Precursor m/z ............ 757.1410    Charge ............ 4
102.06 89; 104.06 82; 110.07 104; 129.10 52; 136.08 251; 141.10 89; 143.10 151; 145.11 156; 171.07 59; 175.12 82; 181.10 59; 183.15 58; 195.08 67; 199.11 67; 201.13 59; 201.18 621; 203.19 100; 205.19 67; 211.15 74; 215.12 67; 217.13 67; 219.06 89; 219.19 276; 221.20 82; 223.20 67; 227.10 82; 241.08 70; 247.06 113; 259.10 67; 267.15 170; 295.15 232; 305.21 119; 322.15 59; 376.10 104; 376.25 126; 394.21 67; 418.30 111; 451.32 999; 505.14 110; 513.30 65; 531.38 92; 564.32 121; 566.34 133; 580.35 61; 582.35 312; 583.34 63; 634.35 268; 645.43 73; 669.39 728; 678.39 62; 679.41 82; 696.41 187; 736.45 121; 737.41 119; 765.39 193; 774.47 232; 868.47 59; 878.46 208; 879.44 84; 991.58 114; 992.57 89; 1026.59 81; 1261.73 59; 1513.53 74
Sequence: (+304.21)-AGSNMLLIGVHGPTTPC(+45.99)EEVSMK(+304.21)
Match probability: 0.90
Modifications: an iTRAQ 8-plex tag on the N-terminus, methylthio (MMTS) blocking on C17 and an iTRAQ 8-plex tag on K23; Molecular formula: C115[13C]14H217N33[15N]2O39S4; Monoisotopic mass: 3024.5366 Da; Precursor mass error: -0.6 ppm; Explained intensity: 36%; Backbone bonds with an ion: 7 of 22
Identified fragments: 102.06 -> immonium E, 104.06 -> immonium M, 110.07 -> immonium H, 376.25 -> b1, 451.32 -> y1, 505.14 -> internal PC(+45.99)EE, 582.35 -> y2, 634.35 -> b4, 669.39 -> y3, 765.39 -> b5, 868.47 -> b15-H2O^2+, 878.46 -> b6

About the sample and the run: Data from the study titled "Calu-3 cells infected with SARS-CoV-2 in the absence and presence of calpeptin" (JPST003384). The sample was prepared from Homo sapiens. Experimental condition: strain: Calu-3; material: cells. Proteins were subjected to digestion with trypsin. Instrument: TripleTOF 5600.